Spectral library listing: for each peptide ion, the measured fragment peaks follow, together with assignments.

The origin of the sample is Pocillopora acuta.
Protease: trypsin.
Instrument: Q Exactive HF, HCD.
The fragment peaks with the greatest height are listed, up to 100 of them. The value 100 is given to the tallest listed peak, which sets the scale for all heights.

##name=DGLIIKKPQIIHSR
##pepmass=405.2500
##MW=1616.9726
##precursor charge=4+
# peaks
115.087   4
116.071   3
119.049   6
120.081   15
127.050   4
129.102   100
130.086   3
131.081   5
136.076   32
141.066   3
143.118   12
145.061   10 [a2]
147.044   3
147.113   5
157.133   6
159.076   4
173.055   22 [b2]
175.119   22 [y1]
183.113   5
195.113   3
199.180   43
200.108   4 [y3++]
200.140   3
201.124   6
208.873   7
226.119   7
227.175   8
229.118   3
240.134   6
240.170   3
242.186   7
244.093   16
249.159   3
251.069   3
257.196   8
258.145   6 [a3]
262.151   9 [y2]
284.167   3 [y7+++]
284.200   3
286.138   12 [b3]
292.168   3
303.215   3
304.095   3
304.129   3
329.180   3
332.699   5
339.204   3 [int PQI]
357.178   3
364.225   3
369.565   5 [b10+++]
397.219   12
399.209   23 [y3]
407.259   13 [b11+++]
425.248   3
425.748   25 [y7++]
426.902   6
444.955   16 [y11+++]
450.578   5
450.915   5
467.291   4
473.917   3
479.591   31
481.284   3 [y8-NH3++]
487.265   3
489.795   25 [y8++]
501.988   3
511.755   14
512.298   14
516.798   3
517.284   11
540.337   4
546.836   3
553.844   26 [b10++]
559.972   6
575.802   17
579.331   3
592.310   3
592.981   3
595.396   5
596.373   3
598.314   4
610.387   14 [b11++]
625.383   10 [y5]
628.363   3
639.852   12
644.337   3
666.927   4 [y11++]
675.364   8
689.388   3
708.480   5
710.368   4
718.885   26
721.396   4
753.431   5 [y6]
775.425   5
793.435   3
821.555   3
833.458   3 [y7-NH3]
850.489   45 [y7]
978.580   4 [y8]
How sure: 0.99